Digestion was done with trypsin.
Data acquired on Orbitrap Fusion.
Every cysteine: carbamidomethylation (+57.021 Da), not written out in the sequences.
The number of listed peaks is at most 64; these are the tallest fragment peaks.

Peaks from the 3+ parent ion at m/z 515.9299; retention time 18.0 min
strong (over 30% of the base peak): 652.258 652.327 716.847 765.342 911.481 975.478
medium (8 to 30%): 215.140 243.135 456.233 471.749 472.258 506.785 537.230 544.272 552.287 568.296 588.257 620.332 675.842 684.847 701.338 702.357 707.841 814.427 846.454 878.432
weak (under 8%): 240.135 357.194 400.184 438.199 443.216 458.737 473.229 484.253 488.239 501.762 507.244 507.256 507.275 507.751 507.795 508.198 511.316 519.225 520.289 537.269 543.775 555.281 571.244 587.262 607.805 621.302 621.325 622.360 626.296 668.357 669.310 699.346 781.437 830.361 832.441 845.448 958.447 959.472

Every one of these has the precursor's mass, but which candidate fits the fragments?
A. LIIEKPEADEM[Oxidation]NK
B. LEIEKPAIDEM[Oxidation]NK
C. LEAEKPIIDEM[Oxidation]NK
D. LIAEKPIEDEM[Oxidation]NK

C (LEAEKPIIDEM[Oxidation]NK). Matching b and y ions: 3 for A, 7 for B, 13 for C and 3 for D.

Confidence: 0.99
Interpreted peaks:
a2: 215.14
b2: 243.14
b4: 443.22
y4-CH4SO: 473.23
y8^2: 488.24
y4-H2O: 519.23
y9-CH4SO^2: 520.29
y4: 537.23
y9-NH3^2: 543.78
y9^2: 552.29
internal PIIDE: 568.30
y5-CH4SO: 588.26
y10-H2O^2: 607.81
y11-CH4SO^2: 620.33
y5: 652.26
y11^2: 652.33
b6: 668.36
y12-CH4SO^2: 684.85
y6-CH4SO: 701.34
y12-H2O^2: 707.84
y12^2: 716.85
y6: 765.34
b7: 781.44
y7-CH4SO: 814.43
y7: 878.43
y8-CH4SO: 911.48
y8-NH3: 958.45
y8: 975.48